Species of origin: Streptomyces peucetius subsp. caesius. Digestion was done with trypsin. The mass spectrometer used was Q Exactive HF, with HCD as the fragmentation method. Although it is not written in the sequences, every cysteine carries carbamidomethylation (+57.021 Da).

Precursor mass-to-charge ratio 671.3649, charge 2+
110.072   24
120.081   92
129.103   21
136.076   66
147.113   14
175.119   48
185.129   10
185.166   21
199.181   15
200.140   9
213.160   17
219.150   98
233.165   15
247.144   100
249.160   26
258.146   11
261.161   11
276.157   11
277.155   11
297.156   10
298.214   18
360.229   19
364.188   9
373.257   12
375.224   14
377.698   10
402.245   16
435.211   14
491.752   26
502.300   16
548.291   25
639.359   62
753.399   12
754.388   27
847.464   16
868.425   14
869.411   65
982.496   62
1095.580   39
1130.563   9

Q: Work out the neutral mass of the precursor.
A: The m/z less the proton mass (1.00728), all multiplied by 2, is 1340.715 Da.

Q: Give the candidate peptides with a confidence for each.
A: VFLLDDHEVVR - very high, 99%

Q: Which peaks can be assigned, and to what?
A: y1 (175.119), y3 (373.257), y4 (502.300), y5 (639.359), y6 (754.388), y6²⁺ (377.698), y7 (869.411), y7²⁺ (435.211), y8 (982.496), y8²⁺ (491.752), y9 (1095.580), y9²⁺ (548.291), b2 (247.144), b3 (360.229), a2 (219.150), internal FL-CO (233.165), internal FL (261.161), H immonium (110.072), F immonium (120.081)

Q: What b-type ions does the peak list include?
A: b2 and b3.